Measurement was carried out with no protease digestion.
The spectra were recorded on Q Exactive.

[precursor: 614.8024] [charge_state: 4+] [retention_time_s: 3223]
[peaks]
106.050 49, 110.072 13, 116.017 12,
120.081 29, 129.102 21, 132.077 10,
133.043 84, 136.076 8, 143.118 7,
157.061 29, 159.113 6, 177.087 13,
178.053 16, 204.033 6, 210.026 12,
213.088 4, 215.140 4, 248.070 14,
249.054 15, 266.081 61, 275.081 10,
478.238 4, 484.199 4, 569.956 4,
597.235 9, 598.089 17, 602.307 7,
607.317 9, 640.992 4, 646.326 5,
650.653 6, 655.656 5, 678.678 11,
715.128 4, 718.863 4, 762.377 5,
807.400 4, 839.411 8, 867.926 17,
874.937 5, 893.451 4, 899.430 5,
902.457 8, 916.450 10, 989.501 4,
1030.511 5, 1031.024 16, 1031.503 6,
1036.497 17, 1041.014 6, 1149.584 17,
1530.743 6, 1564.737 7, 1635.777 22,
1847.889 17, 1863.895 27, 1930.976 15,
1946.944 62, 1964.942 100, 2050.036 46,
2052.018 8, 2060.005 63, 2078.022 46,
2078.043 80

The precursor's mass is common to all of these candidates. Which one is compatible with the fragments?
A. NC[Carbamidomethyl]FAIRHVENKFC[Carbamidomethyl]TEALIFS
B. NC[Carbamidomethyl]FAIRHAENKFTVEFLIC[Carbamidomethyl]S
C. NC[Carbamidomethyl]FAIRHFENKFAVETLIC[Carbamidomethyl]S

Best fit: C
Compare the matched b and y ions: 4 for A, 8 for B and 12 for C.

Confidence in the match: very strong, 99%
Peak labels:
m/z 1964.942: b16
m/z 133.043: imm. C(cam)
m/z 2060.005: b17-H2O
m/z 1946.944: b16-H2O
m/z 266.081: y2
m/z 106.050: y1
m/z 2050.036: a17
m/z 2078.022: b17
m/z 120.081: imm. F
m/z 1863.895: b15
m/z 1635.777: b13
m/z 867.926: b14²⁺
m/z 1149.584: y10-H2O
m/z 1031.024: b17-NH3²⁺
m/z 248.070: y2-H2O
m/z 110.072: imm. H
m/z 275.081: b2
m/z 839.411: y14-NH3²⁺
m/z 1564.737: b12
m/z 899.430: b7
m/z 762.377: b6
m/z 1030.511: b17-H2O²⁺
m/z 655.656: b16³⁺
m/z 215.140: int. TL